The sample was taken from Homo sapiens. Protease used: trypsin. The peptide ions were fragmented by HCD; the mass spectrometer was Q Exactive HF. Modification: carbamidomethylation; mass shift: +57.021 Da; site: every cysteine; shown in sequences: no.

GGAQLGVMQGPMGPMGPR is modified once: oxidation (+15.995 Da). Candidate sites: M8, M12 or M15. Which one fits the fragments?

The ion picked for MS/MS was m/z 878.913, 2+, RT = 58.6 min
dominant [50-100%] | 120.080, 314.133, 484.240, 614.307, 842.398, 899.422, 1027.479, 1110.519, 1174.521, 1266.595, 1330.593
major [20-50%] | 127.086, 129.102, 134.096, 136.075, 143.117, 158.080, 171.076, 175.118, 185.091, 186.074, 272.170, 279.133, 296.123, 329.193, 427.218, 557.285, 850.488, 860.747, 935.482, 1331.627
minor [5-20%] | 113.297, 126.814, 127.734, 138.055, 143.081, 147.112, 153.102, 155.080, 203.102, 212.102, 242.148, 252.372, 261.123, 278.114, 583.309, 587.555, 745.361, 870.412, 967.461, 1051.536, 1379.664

Judged by y8 at 842.398, y9 at 899.422 and y10 at 1027.479, the fit is to M8 and not to M12. Placement on M8 fits y8 at 842.398, y9 at 899.422 and y10 at 1027.479; placement on M15 does not. The modification lies on M8, hence GGAQLGVM(ox)QGPMGPMGPR.

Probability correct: 90%
Assigned peaks:
y1 175.118
y2 272.170
y3 329.193
y5 557.285
y6 614.307
y8 842.398
y9 899.422
y10 1027.479
y11 1174.521
y13 1330.593
y11-CH4SO 1110.519
p-NH3++ 870.412